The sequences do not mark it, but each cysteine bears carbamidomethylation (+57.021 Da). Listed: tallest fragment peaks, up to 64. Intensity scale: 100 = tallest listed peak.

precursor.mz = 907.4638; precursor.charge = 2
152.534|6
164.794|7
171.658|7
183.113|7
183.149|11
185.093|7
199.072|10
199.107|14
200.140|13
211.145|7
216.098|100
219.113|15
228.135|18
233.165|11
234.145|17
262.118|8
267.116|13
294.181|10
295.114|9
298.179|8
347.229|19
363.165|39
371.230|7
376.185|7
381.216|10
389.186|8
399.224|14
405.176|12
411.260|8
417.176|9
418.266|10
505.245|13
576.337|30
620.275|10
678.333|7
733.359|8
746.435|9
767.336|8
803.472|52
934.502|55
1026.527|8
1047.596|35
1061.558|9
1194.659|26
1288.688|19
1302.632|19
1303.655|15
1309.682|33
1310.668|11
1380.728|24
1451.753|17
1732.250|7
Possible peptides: {"TNFAADFLMGGISAAISK": 0.99}
Mods: none
Intensity explained: 67%
Cleavages seen: 13 of 17
Ions assigned: 216.098 (b2+) | 934.502 (y10+) | 803.472 (y9+) | 363.165 (b3+) | 1047.596 (y11+) | 1309.682 (y13+) | 576.337 (y6+) | 1194.659 (y12+) | 1380.728 (y14+) | 347.229 (y3+) | 228.135 (int(GGI)) | 1451.753 (y15+) | 234.145 (y2+) | 219.113 (int(FA)) | 505.245 (b5+) | 405.176 (int(FAAD)) | 418.266 (y4+) | 620.275 (b6+) | 199.072 (b2-NH3+) | 746.435 (y8+) | 417.176 (b4-NH3+) | 262.118 (int(NF)) | 767.336 (b7+) | 376.185 (int(DFL))

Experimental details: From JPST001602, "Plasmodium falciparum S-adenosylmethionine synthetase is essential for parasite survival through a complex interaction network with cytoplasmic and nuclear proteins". Sample details: organism: Plasmodium falciparum; strain: NF54; extract: streptavidin pull-down of biotinylated proteins; method: nanoLC-MS/MS Orbitrap Exploris 480 DDA positive mode. Digested with trypsin. Fragmentation mode: HCD.